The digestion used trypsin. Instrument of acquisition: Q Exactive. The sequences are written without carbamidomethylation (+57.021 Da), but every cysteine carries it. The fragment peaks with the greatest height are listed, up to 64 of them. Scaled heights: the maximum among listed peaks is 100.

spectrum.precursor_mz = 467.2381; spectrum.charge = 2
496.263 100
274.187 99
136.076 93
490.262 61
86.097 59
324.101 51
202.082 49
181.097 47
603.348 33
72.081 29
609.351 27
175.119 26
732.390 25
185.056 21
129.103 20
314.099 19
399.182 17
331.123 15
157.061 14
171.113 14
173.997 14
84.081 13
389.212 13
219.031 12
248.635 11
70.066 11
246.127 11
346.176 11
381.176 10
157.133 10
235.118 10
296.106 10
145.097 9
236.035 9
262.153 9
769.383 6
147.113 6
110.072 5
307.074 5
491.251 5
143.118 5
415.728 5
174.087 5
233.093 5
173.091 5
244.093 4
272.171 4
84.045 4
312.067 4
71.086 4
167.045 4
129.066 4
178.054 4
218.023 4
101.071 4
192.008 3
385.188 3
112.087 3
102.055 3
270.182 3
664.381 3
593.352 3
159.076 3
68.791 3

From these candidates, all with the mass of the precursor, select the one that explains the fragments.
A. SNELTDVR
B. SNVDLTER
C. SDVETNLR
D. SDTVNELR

A: SNELTDVR.

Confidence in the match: fairly confident
Explained peaks: y(1) 175.12, y(2) 274.19, y(3) 389.21, y(4) 490.26, y(5) 603.35, y(6) 732.39, b(2) 202.08, b(3) 331.12, b(2)-NH3 185.06, b(3)-NH3 314.10, a(2) 174.09, internal-NE 244.09, Imm-V 72.08, Imm-E-H2O 84.05, Imm-L/I 86.10, Imm-E 102.06, Imm-R-NH3 112.09